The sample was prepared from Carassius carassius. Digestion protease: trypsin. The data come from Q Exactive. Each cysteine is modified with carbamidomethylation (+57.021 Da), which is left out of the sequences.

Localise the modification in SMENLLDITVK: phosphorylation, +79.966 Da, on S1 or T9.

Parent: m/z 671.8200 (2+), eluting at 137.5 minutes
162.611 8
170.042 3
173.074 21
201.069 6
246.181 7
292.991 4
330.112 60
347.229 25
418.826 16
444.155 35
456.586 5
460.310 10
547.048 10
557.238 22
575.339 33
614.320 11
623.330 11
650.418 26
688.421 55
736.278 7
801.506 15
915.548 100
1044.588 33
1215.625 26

Ion evidence (y6 at 688.421, y8 at 915.548 and y9 at 1044.588) fits S1, not T9. So it is S1: S(ph)MENLLDITVK.

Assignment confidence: 0.99
Identified fragments: 915.548 (y8); 330.112 (b3-H3PO4); 688.421 (y6); 444.155 (b4-H3PO4); 1044.588 (y9); 575.339 (y5); 347.229 (y3); 557.238 (b5-H3PO4); 801.506 (y7); 460.310 (y4); 246.181 (y2); 201.069 (b2-H3PO4)